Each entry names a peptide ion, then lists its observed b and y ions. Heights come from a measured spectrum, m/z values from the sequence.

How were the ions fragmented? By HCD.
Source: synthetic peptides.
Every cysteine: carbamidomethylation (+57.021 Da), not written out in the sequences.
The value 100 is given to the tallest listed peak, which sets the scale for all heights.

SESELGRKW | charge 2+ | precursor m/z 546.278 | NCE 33
	205.0972;9% [y1]
	217.0819;64% [b2]
	304.1139;12% [b3]
	330.2030;6% [y5 2+]
	333.1921;4% [y2]
	394.7243;3% [y6 2+]
	433.1565;7% [b4]
	438.2403;43% [y7 2+]
	444.2327;2% [b8 2+]
	489.2932;3% [y3]
	502.7616;9% [y8 2+]
	659.3987;51% [y5]
	759.3632;3% [b7]
	788.4413;24% [y6]
	875.4734;100% [y7]
	887.4581;9% [b8]
	1004.5160;2% [y8]

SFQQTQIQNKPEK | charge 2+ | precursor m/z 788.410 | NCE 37
	147.1128;18% [y1]
	235.1077;34% [b2]
	276.1554;5% [y2]
	363.1663;26% [b3]
	373.2082;100% [y3]
	491.2249;7% [b4]
	501.3031;25% [y4]
	592.2725;6% [b5]
	615.3461;22% [y5]
	720.3311;2% [b6]
	743.4046;22% [y6]
	856.4887;26% [y7]
	984.5472;14% [y8]
	1085.5950;27% [y9]
	1213.6536;7% [y10]

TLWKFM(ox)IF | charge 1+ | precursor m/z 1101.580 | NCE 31
	215.1390;7% [b2]
	401.2183;43% [b3]
	529.3133;32% [b4]
	573.2741;3% [y4]
	676.3817;79% [b5]
	701.3691;46% [y5]
	823.4171;100% [b6]
	887.4484;49% [y6]
	936.5012;100% [b7]

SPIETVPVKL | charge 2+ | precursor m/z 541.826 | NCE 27
	132.1019;7% [y1]
	185.0921;41% [b2]
	260.1969;57% [y2]
	298.1761;26% [b3]
	359.2653;3% [y3]
	427.2187;37% [b4]
	449.7840;10% [y8 2+]
	456.3181;100% [y4]
	476.2791;5% [b9 2+]
	498.3104;71% [y9 2+]
	528.2664;19% [b5]
	555.3865;20% [y5]
	627.3348;45% [b6]
	656.4341;55% [y6]
	724.3876;9% [b7]
	785.4767;89% [y7]
	823.4560;36% [b8]
	898.5608;61% [y8]

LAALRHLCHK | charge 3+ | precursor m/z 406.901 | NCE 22
	147.1128;3% [y1]
	185.1284;17% [b2]
	256.1656;1% [b3]
	279.1469;3% [y4 2+]
	284.1717;1% [y2]
	331.7085;2% [b6 2+]
	347.6763;1% [y5 2+]
	388.2505;1% [b7 2+]
	425.7269;1% [y6 2+]
	444.2024;2% [y3]
	468.2658;1% [b8 2+]
	482.2689;7% [y7 2+]
	517.7875;100% [y8 2+]
	525.3508;1% [b5]
	536.7953;4% [b9 2+]
	553.3060;100% [y9 2+]
	557.2864;1% [y4]
	662.4097;2% [b6]
	694.3453;1% [y5]
	775.4937;1% [b7]
	935.5244;1% [b8]

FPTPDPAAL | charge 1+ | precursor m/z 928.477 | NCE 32
	203.1390;5% [y2]
	245.1284;22% [b2]
	274.1761;2% [y3]
	346.1761;29% [b3]
	371.2289;100% [y4]
	486.2558;8% [y5]
	558.2559;77% [b5]
	583.3086;74% [y6]
	655.3086;1% [b6]
	684.3563;12% [y7]
	726.3457;12% [b7]
	781.4091;12% [y8]
	797.3828;16% [b8]

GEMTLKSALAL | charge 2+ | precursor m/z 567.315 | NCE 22
	132.1019;61% [y1]
	187.0713;27% [b2]
	203.1390;85% [y2]
	316.2231;7% [y3]
	318.1118;12% [b3]
	409.7075;2% [b8 2+]
	419.1595;14% [b4]
	466.2495;14% [b9 2+]
	474.2834;27% [y9 2+]
	474.2922;27% [y5]
	501.7681;37% [b10 2+]
	532.2435;16% [b5]
	602.3872;29% [y6]
	660.3385;5% [b6]
	715.4713;25% [y7]
	747.3705;3% [b7]
	816.5189;41% [y8]
	818.4077;21% [b8]
	931.4918;100% [b9]
	947.5594;26% [y9]
	1002.5289;80% [b10]

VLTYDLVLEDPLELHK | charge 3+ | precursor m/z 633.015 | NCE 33
	147.1128;17% [y1]
	213.1598;51% [b2]
	284.1717;28% [y2]
	314.2074;11% [b3]
	368.7213;20% [y6 2+]
	397.2558;15% [y3]
	526.2984;16% [y4]
	547.2980;6% [y9 2+]
	592.2977;16% [b5]
	596.8323;6% [y10 2+]
	639.3824;6% [y5]
	705.3818;13% [b6]
	736.4352;100% [y6]
	804.4502;6% [b7]
	842.9432;5% [y14 2+]
	851.4622;41% [y7]
	980.5048;39% [y8]
	1093.5887;63% [y9]
	1192.6572;23% [y10]

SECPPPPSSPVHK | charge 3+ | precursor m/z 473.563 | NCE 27
	147.1128;13% [y1]
	217.0819;40% [b2]
	284.1661;9% [y5 2+]
	284.1717;9% [y2]
	376.2085;9% [y7 2+]
	377.1125;23% [b3]
	424.7349;38% [y8 2+]
	480.2929;9% [y4]
	521.7877;100% [y10 2+]
	567.3250;7% [y5]
	571.2181;32% [b5]
	601.8030;24% [y11 2+]
	654.3569;20% [y6]
	751.4097;67% [y7]
	848.4625;25% [y8]
	945.5153;16% [y9]